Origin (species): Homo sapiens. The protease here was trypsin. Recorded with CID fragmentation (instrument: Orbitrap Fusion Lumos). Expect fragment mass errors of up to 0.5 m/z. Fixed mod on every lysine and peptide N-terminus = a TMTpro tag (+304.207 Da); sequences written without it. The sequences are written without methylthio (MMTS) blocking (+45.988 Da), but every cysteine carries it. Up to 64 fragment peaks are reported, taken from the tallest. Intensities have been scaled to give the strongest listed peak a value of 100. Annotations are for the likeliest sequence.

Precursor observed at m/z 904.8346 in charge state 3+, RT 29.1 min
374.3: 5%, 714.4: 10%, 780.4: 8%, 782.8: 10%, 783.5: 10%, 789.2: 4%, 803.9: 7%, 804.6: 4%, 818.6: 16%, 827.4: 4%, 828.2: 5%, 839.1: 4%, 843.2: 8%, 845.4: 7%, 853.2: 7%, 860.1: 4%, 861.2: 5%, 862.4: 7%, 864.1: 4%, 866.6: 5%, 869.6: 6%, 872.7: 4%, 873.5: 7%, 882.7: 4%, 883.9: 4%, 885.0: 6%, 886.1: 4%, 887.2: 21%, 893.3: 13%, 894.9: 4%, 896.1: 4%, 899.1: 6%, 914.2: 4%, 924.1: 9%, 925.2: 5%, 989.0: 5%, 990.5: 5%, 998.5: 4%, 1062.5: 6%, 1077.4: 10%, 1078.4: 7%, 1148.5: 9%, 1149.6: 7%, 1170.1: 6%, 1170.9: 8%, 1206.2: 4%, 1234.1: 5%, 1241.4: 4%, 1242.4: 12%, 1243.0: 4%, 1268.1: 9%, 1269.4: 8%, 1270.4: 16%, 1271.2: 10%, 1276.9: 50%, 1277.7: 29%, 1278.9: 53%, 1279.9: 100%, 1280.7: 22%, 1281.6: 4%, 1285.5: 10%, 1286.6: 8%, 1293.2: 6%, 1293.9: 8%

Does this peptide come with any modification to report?
Negative.

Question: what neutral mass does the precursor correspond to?
From (m/z − 1.00728) × 3 we get 2711.482 Da.

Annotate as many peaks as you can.
374.3 -> y4; 714.4 -> b4^2; 783.5 -> b5^2; 789.2 -> y8; 818.6 -> b6^2; 866.6 -> b2; 924.1 -> y16^2; 990.5 -> y11; 1077.4 -> y12; 1078.4 -> y12 13C; 1148.5 -> y13; 1149.6 -> y13 13C; 1170.1 -> b14^2; 1241.4 -> b16^2; 1285.5 -> y14; 1286.6 -> y14 13C

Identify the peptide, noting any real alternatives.
KEKEHASGSGAQSEAAGR (0.99)

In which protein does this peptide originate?
Nuclear mitotic apparatus protein 1 (NUMA1, Q14980), residues 1097 to 1114.

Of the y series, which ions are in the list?
y4, y8, y11, y12, y13, y14 and y16.

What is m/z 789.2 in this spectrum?
That's y8 at m/z 789.2, in other words the last 8 residues (AQSEAAGR), charge 1+.

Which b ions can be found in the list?
b2, b4, b5, b6, b14 and b16.